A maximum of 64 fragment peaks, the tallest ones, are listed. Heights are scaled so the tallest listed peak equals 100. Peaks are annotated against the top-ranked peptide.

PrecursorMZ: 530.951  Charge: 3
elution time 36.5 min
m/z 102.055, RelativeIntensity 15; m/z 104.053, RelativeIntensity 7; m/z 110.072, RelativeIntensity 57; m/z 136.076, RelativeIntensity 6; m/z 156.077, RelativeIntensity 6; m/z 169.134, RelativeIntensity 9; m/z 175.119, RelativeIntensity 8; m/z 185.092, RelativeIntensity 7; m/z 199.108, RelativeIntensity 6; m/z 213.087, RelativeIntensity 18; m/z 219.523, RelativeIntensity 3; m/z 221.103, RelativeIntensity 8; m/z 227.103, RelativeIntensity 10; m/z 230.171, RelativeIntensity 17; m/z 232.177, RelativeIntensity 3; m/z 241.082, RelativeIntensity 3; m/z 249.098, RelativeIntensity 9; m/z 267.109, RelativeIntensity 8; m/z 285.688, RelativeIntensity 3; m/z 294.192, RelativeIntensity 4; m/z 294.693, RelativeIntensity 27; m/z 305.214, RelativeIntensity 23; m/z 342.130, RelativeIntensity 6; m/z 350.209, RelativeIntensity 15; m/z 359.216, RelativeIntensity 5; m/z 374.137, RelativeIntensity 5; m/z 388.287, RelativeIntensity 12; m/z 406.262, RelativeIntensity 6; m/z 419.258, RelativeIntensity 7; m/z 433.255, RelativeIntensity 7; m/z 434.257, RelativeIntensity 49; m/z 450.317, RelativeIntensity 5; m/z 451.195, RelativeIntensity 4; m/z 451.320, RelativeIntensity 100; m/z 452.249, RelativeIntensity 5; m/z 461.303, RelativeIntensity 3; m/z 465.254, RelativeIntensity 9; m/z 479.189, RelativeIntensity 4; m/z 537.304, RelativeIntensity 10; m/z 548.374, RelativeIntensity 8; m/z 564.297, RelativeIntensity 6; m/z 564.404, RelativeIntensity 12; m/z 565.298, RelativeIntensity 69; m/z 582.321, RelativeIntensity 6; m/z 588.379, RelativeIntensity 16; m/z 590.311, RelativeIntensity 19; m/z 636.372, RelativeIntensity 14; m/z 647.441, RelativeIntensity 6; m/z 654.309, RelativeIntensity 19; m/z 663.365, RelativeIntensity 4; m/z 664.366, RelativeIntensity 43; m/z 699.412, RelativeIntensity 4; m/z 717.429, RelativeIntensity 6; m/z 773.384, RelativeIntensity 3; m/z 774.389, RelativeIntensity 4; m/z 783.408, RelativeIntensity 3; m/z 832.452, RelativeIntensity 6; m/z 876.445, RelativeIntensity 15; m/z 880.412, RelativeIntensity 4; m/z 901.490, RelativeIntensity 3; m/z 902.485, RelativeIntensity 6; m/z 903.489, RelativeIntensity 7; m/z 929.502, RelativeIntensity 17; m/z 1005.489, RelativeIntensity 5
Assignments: 102.055 [imm(E)] | 104.053 [imm(M)] | 305.214 [intact tag] | 451.320 [y(1)+] | 452.249 [b(1)+] | 564.404 [y(2)+] | 590.311 [b(3)-CH4SO+] | 647.441 [y(3)-CH4SO+] | 654.309 [b(3)+] | 880.412 [b(5)+]
Assignment: (tmtpro)-M(ox)SDPEM(ox)IK(tmtpro)
Confidence: secure
Mods: a TMTpro tag on the N-terminus, oxidation on M1, oxidation on M6 and a TMTpro tag on K8 | Elemental formula: C55[13C]14H117N11[15N]4O22S2 | Theoretical neutral mass: 1589.8290 Da | Intensity explained: 26% | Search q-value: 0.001 | Observed mass: 1589.831 Da | Order taken from the database: S2-D3, P4-E5

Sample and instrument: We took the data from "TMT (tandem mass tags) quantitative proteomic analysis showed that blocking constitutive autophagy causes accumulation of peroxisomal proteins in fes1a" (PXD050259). The origin of the sample is Arabidopsis thaliana. Conditions of this sample: material: seedlings; medium: MS solid medium. Proteins were digested with trypsin. Fragment spectra were generated by HCD and measured on Q Exactive HF.